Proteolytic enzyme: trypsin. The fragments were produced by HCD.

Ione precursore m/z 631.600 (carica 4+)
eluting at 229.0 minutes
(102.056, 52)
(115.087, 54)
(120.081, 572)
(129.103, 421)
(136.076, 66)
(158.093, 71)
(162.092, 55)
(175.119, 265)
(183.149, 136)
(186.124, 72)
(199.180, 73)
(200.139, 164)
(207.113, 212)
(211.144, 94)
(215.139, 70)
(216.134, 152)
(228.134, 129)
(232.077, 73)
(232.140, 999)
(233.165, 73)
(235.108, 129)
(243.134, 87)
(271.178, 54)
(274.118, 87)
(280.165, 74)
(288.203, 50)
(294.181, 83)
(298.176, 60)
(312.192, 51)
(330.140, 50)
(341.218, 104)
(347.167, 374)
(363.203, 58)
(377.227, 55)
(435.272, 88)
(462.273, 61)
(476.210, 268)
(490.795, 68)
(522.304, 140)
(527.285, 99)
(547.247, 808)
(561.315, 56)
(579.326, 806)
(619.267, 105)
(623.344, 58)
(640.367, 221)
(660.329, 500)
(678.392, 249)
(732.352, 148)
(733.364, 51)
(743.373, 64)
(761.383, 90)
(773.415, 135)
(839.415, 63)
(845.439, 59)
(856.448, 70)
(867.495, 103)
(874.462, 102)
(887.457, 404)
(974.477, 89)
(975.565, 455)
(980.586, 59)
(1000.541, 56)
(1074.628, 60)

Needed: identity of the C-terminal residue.
Arginine, i.e. R.

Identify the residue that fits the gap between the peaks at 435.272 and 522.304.
The step is 87.032; serine (S) has residue mass 87.032 and matches it.

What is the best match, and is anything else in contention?
AC(cam)QKMILELFSKVPSLVGSFIR, 0.99

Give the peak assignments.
{"175.119": "y1", "288.203": "y2", "435.272": "y3", "522.304": "y4", "579.326": "y5", "678.392": "y6", "975.565": "y9", "1074.628": "y10", "232.077": "b2", "619.267": "b5", "732.352": "b6", "845.439": "b7", "974.477": "b8", "158.093": "y1-NH3", "271.178": "y2-NH3", "561.315": "y5-H2O", "280.165": "internal-PSL-H2O", "298.176": "internal-PSL", "363.203": "internal-FSK", "462.273": "internal-FSKV", "102.056": "imm E", "120.081": "imm F"}

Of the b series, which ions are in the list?
b2, b5, b6, b7 and b8.

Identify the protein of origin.
Glutathione S-transferase omega-1 (GSTO1, P78417), residues 111 to 132.

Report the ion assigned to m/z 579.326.
m/z 579.326: y5, the last 5 residues (GSFIR), charge 1+.